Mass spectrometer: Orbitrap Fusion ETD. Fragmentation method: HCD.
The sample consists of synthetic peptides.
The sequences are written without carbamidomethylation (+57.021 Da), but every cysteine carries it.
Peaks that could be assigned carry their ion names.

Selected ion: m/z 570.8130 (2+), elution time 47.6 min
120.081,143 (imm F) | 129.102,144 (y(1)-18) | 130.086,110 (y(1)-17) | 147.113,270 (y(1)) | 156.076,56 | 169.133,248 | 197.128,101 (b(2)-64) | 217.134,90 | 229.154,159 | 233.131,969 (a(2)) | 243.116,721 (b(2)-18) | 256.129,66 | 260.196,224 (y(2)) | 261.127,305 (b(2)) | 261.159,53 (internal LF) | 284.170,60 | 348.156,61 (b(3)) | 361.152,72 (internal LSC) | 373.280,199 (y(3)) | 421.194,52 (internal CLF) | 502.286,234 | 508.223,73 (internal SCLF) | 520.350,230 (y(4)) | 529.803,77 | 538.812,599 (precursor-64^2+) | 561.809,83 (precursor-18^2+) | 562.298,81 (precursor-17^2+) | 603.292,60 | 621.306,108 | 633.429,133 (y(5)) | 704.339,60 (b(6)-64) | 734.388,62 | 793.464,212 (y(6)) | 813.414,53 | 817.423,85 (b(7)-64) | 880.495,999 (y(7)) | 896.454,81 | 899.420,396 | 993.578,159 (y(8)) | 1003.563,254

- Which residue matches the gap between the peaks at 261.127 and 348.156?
  Observed difference: 87.029. Matching residue: serine (S). Residue mass: 87.032.

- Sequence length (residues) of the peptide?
  The peptide has 9 residues.

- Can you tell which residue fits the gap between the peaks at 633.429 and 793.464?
  That is a gap of 160.035, so it matches cysteine (C) with carbamidomethylation (residue mass 160.031).

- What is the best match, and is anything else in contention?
  M(ox)LSCLFLLK - confident, 99%

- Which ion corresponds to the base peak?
  Ion y(7) is the peak at m/z 880.495: the last 7 residues (SCLFLLK), charge 1+.